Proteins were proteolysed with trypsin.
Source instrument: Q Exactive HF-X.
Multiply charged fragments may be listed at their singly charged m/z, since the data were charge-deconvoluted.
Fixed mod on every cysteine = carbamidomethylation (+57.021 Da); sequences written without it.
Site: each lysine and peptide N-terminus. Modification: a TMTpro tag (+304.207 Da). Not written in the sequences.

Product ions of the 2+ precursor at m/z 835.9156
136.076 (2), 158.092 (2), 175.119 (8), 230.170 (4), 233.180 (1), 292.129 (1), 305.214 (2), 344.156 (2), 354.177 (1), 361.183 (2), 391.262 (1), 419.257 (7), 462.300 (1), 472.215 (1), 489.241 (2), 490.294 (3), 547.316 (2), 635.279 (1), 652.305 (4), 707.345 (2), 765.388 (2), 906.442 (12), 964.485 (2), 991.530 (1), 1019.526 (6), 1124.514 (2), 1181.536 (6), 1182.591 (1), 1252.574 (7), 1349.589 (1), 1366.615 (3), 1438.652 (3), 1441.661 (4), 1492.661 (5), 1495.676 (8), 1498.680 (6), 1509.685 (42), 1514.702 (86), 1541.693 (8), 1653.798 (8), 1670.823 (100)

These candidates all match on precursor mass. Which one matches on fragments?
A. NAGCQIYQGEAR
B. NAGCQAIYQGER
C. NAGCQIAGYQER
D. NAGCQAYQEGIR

Option B, NAGCQAIYQGER.

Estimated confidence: very strong, 99%
Annotation:
136.076  Imm-Y
158.092  y1-17
175.119  y1
305.214  tag ion
344.156  y3-17
361.183  y3
391.262  a1
419.257  b1
462.300  a2
472.215  y4-17
489.241  y4
490.294  b2
547.316  b3
635.279  y5-17
652.305  y5
707.345  b4
765.388  y6
906.442  b6
964.485  y8
991.530  a7
1019.526  b7
1124.514  y9
1181.536  y10
1182.591  b8
1252.574  y11
1670.823  precursor